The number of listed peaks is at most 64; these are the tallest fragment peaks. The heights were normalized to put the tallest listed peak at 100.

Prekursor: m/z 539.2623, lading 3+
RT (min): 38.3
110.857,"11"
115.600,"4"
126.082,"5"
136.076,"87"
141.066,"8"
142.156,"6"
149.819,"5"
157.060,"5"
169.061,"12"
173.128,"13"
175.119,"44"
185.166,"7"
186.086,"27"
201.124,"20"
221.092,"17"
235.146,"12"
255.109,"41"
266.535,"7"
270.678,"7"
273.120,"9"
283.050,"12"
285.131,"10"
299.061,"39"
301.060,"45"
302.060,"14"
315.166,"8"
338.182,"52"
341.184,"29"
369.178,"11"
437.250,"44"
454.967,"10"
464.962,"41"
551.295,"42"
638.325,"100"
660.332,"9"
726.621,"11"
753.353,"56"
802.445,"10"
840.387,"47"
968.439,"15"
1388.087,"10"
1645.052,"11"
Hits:
#1 ANSLVYGASDSNVYR, probability 99%
Modified residues: none
Elemental formula: C69H106N20O25
Calculated monoisotopic mass: 1614.7638 Da
Backbone bonds with an ion: 10 of 14
Source protein: Growth hormone variant (GH2, P01242)
Measured neutral mass: 1614.765 Da
Residues the ladder does not order: A1-N2, L4-Y6, G7-A8
Peaks accounted for: 136.076 -> immonium Y | 169.061 -> b2-NH3+ | 173.128 -> SL-CO internal | 175.119 -> y1+ | 186.086 -> b2+ | 201.124 -> SL internal | 221.092 -> YG internal | 255.109 -> b3-H2O+ | 273.120 -> b3+ | 315.166 -> NSL internal | 338.182 -> y2+ | 369.178 -> b4-NH3+ | 437.250 -> y3+ | 551.295 -> y4+ | 638.325 -> y5+ | 753.353 -> y6+ | 840.387 -> y7+ | 968.439 -> y9+

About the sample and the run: Species: Homo sapiens. Fragmentation: HCD.